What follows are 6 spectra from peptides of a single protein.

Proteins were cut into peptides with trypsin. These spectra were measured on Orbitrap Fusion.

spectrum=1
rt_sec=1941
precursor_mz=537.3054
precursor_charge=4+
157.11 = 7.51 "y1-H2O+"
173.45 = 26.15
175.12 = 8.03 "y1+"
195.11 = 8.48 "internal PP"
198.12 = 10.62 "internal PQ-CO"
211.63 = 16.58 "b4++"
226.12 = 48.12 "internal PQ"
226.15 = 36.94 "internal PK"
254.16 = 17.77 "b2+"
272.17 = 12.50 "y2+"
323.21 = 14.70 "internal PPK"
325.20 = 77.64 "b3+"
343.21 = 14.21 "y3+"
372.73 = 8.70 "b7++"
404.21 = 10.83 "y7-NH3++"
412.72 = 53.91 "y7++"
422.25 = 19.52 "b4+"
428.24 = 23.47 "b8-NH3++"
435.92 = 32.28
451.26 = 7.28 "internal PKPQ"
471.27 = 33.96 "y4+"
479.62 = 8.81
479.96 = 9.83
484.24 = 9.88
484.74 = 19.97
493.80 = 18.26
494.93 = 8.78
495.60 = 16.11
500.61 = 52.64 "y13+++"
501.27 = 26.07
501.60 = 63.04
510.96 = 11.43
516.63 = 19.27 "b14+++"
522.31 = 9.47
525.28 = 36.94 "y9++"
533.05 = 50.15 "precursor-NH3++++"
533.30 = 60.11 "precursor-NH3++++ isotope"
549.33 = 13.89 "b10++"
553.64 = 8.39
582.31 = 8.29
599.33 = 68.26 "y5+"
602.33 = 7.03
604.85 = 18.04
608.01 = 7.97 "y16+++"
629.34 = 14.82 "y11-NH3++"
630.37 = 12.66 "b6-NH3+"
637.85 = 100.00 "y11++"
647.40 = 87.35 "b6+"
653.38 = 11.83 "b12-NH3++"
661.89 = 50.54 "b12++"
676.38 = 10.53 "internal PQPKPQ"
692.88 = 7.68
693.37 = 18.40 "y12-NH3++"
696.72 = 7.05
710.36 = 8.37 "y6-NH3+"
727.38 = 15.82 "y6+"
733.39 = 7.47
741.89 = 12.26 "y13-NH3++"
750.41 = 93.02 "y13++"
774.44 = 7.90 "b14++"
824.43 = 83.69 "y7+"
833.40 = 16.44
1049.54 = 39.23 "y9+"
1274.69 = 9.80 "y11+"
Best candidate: RPAPPKPQPKPQPQQQAPR
How sure: 0.99
Alternatives: none in contention

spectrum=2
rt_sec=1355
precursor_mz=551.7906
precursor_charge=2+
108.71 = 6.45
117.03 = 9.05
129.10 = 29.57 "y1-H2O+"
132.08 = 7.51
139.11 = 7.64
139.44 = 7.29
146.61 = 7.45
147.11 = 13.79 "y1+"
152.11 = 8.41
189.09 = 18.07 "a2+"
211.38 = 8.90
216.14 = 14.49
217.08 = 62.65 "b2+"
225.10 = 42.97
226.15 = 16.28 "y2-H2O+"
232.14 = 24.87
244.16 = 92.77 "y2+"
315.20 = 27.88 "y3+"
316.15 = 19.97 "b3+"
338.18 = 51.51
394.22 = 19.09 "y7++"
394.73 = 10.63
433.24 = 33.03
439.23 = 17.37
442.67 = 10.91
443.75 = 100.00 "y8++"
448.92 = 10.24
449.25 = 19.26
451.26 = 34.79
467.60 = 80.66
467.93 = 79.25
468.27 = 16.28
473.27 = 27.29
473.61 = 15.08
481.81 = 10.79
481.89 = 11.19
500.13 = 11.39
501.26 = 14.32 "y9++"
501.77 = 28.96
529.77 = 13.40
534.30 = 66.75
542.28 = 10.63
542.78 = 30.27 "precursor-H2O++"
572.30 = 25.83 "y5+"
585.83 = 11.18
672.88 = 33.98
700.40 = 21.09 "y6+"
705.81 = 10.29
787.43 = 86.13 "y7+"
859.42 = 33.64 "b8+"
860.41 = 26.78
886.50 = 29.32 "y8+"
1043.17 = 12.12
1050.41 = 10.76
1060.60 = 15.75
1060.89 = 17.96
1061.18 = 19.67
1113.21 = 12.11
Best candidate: TDVSKQEAPK
How sure: 0.99
Alternatives: none in contention

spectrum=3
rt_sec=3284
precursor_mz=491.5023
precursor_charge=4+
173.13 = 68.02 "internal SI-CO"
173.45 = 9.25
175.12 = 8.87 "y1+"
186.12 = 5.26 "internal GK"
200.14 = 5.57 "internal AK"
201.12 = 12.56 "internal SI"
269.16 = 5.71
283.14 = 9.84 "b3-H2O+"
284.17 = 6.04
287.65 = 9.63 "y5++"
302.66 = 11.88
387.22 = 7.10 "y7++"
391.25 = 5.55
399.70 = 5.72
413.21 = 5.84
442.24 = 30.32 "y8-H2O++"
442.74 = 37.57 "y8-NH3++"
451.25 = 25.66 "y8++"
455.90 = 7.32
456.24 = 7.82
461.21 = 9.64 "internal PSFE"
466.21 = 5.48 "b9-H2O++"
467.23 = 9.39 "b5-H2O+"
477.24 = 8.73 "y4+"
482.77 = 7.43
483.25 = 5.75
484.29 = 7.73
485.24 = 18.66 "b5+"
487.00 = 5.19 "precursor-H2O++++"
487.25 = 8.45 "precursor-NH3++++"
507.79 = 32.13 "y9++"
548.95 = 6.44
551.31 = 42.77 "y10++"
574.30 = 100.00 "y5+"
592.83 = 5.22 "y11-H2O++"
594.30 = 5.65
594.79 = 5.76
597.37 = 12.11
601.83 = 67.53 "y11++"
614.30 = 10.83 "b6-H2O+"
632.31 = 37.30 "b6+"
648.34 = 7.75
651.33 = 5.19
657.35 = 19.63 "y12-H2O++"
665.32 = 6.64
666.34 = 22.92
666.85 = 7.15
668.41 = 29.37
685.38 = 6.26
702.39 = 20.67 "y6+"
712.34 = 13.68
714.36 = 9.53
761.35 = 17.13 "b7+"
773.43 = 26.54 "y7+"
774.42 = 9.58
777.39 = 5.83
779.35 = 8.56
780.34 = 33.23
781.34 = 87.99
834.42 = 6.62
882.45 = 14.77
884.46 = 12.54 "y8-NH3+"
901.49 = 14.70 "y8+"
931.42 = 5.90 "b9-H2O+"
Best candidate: DGKPSFETSIQAKPTSNR
How sure: 0.99
Alternatives: none in contention

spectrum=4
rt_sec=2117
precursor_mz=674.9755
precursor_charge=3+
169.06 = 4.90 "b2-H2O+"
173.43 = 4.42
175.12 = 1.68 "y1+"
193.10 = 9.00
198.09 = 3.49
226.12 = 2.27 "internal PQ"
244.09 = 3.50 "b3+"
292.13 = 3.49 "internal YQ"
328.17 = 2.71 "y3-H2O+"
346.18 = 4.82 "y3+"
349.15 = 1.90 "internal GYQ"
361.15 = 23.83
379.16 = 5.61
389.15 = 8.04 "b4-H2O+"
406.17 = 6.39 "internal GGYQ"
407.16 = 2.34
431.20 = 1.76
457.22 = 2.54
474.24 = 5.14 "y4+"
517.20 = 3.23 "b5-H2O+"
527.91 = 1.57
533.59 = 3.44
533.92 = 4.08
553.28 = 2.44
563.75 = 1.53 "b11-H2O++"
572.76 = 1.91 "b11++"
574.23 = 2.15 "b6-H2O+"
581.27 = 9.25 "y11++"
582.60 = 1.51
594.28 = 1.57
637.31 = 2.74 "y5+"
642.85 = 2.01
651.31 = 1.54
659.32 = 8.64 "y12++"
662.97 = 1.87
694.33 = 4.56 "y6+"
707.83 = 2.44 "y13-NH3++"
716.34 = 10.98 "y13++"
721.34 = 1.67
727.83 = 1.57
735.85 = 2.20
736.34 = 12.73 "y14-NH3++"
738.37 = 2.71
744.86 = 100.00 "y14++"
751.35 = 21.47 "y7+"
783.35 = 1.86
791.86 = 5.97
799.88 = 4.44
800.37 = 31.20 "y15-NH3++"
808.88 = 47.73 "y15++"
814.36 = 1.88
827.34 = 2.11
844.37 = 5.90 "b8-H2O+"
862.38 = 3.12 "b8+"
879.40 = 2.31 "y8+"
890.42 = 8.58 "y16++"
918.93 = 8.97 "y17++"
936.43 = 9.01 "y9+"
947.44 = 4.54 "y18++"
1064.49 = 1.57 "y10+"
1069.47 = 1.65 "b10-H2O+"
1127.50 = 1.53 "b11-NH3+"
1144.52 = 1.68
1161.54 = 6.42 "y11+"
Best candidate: EGGYQGNRPQGQGGYQGNR
How sure: 0.99
Alternatives: none in contention

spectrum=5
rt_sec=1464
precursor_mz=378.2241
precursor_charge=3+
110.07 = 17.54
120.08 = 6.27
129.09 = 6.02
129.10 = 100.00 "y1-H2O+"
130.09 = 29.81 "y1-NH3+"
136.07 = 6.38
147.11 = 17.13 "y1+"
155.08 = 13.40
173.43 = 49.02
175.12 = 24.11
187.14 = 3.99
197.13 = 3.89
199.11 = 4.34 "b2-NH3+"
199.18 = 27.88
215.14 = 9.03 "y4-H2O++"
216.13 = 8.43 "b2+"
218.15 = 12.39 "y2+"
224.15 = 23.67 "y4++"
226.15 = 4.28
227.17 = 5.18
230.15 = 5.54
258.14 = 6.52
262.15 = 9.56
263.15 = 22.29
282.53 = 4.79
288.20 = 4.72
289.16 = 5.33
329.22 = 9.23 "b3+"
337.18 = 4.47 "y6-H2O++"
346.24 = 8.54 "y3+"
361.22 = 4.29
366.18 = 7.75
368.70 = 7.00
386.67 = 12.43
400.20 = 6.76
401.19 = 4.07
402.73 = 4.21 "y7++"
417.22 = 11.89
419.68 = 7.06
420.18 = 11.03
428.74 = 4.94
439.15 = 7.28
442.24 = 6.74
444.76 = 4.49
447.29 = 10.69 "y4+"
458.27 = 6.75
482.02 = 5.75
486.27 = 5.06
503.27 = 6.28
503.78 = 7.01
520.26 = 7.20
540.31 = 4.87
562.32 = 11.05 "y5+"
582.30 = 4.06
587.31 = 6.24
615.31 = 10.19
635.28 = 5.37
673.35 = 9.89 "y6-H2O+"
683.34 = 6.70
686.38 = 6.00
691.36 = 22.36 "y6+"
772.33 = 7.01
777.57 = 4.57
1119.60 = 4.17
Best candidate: SKLIEDTKAK
How sure: 0.99
Alternatives: none in contention

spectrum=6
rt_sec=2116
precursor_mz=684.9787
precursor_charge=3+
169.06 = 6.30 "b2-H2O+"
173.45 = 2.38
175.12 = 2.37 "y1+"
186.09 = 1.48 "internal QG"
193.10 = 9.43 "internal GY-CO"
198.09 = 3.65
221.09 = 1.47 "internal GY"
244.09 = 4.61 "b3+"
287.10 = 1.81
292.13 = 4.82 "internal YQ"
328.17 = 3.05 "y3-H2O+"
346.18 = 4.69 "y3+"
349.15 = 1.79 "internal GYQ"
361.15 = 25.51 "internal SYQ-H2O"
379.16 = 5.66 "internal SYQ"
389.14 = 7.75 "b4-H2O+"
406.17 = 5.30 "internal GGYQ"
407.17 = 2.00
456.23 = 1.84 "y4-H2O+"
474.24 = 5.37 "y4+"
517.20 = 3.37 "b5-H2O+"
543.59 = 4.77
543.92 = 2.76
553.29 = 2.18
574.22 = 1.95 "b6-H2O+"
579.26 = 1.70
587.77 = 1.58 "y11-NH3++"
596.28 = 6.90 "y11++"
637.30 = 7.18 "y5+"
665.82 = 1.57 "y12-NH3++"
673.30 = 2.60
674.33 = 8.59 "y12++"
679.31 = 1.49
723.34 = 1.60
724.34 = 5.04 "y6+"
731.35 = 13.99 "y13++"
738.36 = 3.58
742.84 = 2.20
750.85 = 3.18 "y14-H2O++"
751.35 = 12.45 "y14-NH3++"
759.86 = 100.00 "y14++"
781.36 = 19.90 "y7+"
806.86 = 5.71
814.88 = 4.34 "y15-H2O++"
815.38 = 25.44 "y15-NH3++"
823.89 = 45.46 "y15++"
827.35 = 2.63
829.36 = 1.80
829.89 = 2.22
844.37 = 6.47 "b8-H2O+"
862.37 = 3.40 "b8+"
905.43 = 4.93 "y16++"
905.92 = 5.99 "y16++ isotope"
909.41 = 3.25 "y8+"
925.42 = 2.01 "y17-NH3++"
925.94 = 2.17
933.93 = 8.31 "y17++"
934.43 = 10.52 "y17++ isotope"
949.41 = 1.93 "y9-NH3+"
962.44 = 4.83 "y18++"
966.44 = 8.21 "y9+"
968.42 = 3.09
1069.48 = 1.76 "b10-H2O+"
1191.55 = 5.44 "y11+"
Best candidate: EGGYQGNRPQGQGSYQGNR
How sure: 0.99
Alternatives: none in contention

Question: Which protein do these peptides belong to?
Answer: Translation initiation factor IF-2 (infB, A0ABV2G4P3, Enterocloster citroniae).

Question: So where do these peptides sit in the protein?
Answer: TDVSKQEAPK (84-93), RPAPPKPQPKPQPQQQAPR (129-147), EGGYQGNRPQGQGSYQGNR (220-238), EGGYQGNRPQGQGGYQGNR (320-338), DGKPSFETSIQAKPTSNR (498-515), SKLIEDTKAK (918-927).

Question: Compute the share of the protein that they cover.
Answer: covered=95; length=1143 residues; coverage=8%